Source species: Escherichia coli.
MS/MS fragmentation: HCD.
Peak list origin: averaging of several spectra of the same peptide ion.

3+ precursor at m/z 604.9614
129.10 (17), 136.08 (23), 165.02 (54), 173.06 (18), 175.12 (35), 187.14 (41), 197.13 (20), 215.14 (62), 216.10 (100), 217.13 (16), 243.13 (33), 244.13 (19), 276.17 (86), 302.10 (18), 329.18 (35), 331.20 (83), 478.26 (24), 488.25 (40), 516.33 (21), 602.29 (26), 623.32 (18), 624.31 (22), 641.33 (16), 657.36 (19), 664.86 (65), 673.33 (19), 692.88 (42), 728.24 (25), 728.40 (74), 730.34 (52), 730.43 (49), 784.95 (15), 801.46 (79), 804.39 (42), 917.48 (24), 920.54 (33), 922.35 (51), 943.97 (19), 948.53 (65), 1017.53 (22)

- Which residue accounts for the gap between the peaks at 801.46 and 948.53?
  The distance between the peaks is 147.07, which fits the residue mass of phenylalanine (F), 147.07.

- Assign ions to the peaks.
  m/z 175.12: y(1) +R
m/z 276.17: y(2) +T
m/z 488.25: y(4) +PD
m/z 602.29: y(5) +N
m/z 673.33: y(6) +A
m/z 516.33: b(4)
m/z 730.43: b(6) +VD
m/z 801.46: b(7) +A
m/z 948.53: b(8) +F
m/z 920.54: a(8)

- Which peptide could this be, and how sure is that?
  RLFVVDAFC[Dioxidation]GANPDTR
Match probability: 99%

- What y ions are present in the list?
  y1, y2, y4, y5 and y6.

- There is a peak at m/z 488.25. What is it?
  Assignment for m/z 488.25: y(4), i.e. the last 4 residues (PDTR), charge 1+.

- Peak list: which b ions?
  b4, b6, b7 and b8.